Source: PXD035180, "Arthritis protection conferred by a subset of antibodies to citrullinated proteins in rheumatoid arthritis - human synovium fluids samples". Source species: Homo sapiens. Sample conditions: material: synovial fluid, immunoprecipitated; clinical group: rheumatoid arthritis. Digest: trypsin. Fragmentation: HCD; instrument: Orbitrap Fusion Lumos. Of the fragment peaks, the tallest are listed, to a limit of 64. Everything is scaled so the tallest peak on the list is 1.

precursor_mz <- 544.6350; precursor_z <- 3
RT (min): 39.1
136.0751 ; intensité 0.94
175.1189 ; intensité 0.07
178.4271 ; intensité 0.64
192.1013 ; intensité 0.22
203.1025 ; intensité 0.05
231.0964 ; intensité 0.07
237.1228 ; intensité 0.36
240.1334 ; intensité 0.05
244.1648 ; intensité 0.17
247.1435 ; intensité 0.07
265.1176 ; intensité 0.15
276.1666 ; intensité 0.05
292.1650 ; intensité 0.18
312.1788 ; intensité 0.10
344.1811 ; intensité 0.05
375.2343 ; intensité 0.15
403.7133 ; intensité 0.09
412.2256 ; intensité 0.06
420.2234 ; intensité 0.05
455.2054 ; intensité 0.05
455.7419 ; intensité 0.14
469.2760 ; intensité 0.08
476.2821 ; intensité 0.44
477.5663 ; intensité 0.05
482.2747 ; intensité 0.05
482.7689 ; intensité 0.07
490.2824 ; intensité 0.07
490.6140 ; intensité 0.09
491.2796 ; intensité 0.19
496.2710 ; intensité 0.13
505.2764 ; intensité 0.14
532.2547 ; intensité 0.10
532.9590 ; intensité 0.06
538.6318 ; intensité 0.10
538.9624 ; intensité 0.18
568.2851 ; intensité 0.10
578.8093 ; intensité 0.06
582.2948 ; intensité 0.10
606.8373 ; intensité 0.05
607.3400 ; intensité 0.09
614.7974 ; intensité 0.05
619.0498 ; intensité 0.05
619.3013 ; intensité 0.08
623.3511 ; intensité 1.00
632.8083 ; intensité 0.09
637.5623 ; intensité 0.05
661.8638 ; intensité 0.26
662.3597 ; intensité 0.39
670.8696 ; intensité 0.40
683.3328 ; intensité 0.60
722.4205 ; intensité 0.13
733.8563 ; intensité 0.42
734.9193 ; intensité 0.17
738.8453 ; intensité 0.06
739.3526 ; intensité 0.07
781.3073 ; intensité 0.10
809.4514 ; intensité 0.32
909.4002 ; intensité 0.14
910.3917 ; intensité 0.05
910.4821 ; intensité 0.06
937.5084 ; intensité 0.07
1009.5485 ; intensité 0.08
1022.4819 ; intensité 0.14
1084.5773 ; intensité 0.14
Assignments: y5 at 623.3511 | Y immonium at 136.0751 | y4 at 476.2821 | y11^2 at 670.8696 | y11-NH3^2 at 662.3597 | y7 at 809.4514 | y11-H2O^2 at 661.8638 | precursor-NH3^3 at 538.9624 | b2 at 292.1650 | y12^2 at 734.9193 | y3 at 375.2343 | b8^2 at 505.2764 | y9 at 1084.5773 | b7^2 at 455.7419 | b8-H2O^2 at 496.2710 | y6 at 722.4205 | y5^2 at 312.1788 | precursor-H2O^3 at 538.6318 | y12^3 13C at 490.6140 | b6-NH3^2 at 403.7133 | b8 at 1009.5485 | y12^3 at 490.2824 | int VF at 247.1435 | y1 at 175.1189 | y8 at 937.5084 | b6^2 at 412.2256 | b9^2 at 578.8093 | b7 at 910.4821 | y2 at 276.1666 | y10^2 at 606.8373 | b3 at 420.2234
Candidate peptides: {"YKQKFQSVFTVTR": 0.99}
Monoisotopic mass: 1630.8831 Da
Error: +0.0 ppm
Bonds covered: 12 of 12
Source protein: Complement C1q subcomponent subunit C (C1QC, P02747)
Protein positions: 114-126
Protein's organism: Homo sapiens
Neutral mass: 1630.883 Da